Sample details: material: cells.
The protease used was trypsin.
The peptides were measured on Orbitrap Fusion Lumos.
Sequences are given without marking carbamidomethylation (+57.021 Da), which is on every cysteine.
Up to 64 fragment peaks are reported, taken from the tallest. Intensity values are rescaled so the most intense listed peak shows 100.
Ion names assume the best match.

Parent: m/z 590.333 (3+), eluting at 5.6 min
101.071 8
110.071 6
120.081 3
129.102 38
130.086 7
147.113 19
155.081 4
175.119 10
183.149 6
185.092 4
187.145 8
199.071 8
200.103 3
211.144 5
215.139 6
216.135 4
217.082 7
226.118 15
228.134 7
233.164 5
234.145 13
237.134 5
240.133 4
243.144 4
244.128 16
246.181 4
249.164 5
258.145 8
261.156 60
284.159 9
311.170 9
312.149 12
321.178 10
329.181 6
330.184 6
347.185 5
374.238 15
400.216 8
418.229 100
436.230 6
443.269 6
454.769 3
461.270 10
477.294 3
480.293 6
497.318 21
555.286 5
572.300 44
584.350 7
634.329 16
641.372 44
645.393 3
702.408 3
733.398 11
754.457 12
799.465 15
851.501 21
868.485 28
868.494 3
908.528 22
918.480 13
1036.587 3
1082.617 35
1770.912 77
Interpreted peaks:
175.119,y_1
497.318,y_4
249.164,y_4(2+)
584.350,y_5
641.372,y_6
754.457,y_7
851.501,y_8
908.528,y_9
454.769,y_9(2+)
1036.587,y_10
634.329,b_6
733.398,b_7
918.480,b_9
480.293,y_4-NH3
240.133,internal LGS-H2O
258.145,internal LGS
436.230,internal HVQA
101.071,Imm-Q
110.071,Imm-H
Match: TPHVQAVQGPLGSPPKR
Confidence in the match: 99%
Elemental formula: C78H129N25O22; Precursor neutral mass: 1767.977 Da